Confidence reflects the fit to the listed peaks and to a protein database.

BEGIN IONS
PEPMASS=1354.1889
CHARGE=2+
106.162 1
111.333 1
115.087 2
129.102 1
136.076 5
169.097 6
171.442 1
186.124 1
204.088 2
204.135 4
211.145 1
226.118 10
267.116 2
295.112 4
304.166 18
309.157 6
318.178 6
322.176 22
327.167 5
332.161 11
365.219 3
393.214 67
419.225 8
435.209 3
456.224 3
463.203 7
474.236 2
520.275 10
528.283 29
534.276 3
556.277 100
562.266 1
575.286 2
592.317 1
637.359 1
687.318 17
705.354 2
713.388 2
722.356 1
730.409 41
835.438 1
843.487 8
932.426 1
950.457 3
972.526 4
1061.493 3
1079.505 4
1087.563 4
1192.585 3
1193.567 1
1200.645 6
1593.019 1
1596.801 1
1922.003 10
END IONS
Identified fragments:
204.135 y2
318.178 y3
419.225 y4
520.275 y5
730.409 y7
843.487 y8
1087.563 y10
1200.645 y11
1922.003 y17
322.176 b3
393.214 b4
556.277 b5
687.318 b6
129.102 y1-H2O
186.124 y2-H2O
713.388 y7-NH3
304.166 b3-H2O
365.219 a4
528.283 a5
169.097 int. PA
211.145 int. LP
226.118 int. PQ
267.116 int. YM-CO
295.112 int. YM
309.157 int. PQT-H2O
327.167 int. PQT
332.161 int. PAY
463.203 int. PAYM
474.236 int. PQTF
562.266 int. PAYMV
575.286 int. PQTFT
722.356 int. PQTFTF
136.076 Y immonium
Interpretation: (-17.03)-QLPAYMVPQTFTFLDELPLTTNGK (toss-up, 50%) / (-17.03)-QLPAYMVPQTFTFLDEIPLTTNGK (toss-up, 50%)
Precursor neutral mass: 2706.363 Da

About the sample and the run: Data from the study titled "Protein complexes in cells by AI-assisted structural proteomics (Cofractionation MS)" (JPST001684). The sample under study is from Bacillus subtilis subsp. subtilis str. 168. Conditions of this sample: strain: 168. Digestion enzyme: trypsin. Instrument: Q Exactive.